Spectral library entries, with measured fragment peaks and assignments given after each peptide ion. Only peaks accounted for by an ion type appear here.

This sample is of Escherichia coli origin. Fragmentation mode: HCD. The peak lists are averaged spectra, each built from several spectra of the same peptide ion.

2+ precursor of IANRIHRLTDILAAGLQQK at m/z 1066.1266
1057.62,100 = p-NH3++
941.58,44 = y9
1190.68,33 = b10
1057.13,26 = p-H2O++
993.58,17 = b18++ M+1
1173.65,11 = b10-NH3
993.07,9 = b18++
715.40,9 = y7
929.04,6 = b17++
644.37,6 = y6
147.11,6 = y1
251.15,6 = internal IH
595.84,5 = b10++
573.34,5 = y5
828.49,5 = y8
229.12,4 = internal DI
201.12,4 = internal DI-CO
455.27,4 = b4
386.20,3 = y3-NH3
799.96,3 = b15-NH3++
808.48,2 = b15++
215.14,2 = internal LT
Posterior probability: 0.99

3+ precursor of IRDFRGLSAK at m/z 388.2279
84.08,100 = immonium K-NH3
86.10,86 = immonium L/I
129.10,82 = y1-H2O
130.09,51 = y1-NH3
385.22,46 = b3
147.11,36 = y1
473.27,34 = b8++
120.08,16 = immonium F
508.79,16 = b9++
464.26,13 = b8-H2O++
253.17,10 = b2-NH3
201.12,8 = y2-NH3
429.75,6 = b7++
728.39,5 = b6-NH3
270.19,5 = b2
344.70,5 = b5++
516.78,4 = y9-NH3++
218.15,4 = y2
112.09,4 = immonium R-NH3
474.28,4 = internal FRGL
373.21,4 = b6++
475.29,4 = y5
Posterior probability: 0.99

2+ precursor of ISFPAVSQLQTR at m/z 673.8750
120.08,100 = immonium F
999.56,43 = y9
169.10,43 = internal PA
732.40,40 = y6
831.47,25 = y7
902.50,23 = y8
141.10,22 = internal PA-CO
500.28,20 = y9++
207.11,18 = internal SF-CO
268.17,12 = internal PAV
175.12,12 = y1
235.11,9 = internal SF
201.12,9 = b2
517.31,8 = y4
183.11,7 = b2-H2O
645.37,7 = y5
173.13,7 = a2
216.10,6 = internal SQ
245.13,5 = internal FP
404.23,5 = y3
330.18,5 = b3-H2O
276.17,4 = y2
217.13,4 = internal FP-CO
316.17,4 = internal FPA
101.07,4 = immonium Q
143.12,4 = internal AV-CO
158.09,3 = y1-NH3
573.82,3 = y10++
483.25,3 = internal PAVSQ
329.18,3 = internal SQL
171.11,3 = internal AV
1233.66,3 = y11
259.14,3 = y2-NH3
355.20,2 = internal PAVS
1146.62,2 = y10
982.53,2 = y9-NH3
387.20,2 = y3-NH3
983.55,2 = y9-NH3 M+1
715.37,2 = y6-NH3
Posterior probability: 0.99